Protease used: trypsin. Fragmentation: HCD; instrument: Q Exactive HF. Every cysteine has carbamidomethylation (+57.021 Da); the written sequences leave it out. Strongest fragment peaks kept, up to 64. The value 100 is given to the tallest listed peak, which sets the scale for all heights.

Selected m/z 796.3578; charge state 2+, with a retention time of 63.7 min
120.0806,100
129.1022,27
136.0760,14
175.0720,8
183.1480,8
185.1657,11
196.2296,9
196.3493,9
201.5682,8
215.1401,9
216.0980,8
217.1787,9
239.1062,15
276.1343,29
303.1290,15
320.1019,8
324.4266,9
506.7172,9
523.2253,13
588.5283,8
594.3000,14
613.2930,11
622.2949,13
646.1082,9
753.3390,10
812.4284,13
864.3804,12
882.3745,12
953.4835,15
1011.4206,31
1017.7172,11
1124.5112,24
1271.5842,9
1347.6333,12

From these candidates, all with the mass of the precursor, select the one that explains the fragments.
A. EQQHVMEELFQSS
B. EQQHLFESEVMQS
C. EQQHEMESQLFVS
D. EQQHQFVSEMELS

Candidate A: EQQHVMEELFQSS. Match counts for b and y ions: 7 for A, 1 for B, 1 for C and 1 for D.

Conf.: high
Assignments: b4 523.23 | b5 622.29 | b6 753.34 | b7 882.37 | b8 1011.42 | b9 1124.51 | b10 1271.58 | y2-H2O 175.07 | y3-H2O 303.13 | b7-H2O 864.38 | a5 594.30 | int(QS) 216.10 | int(FQ) 276.13 | immonium F 120.08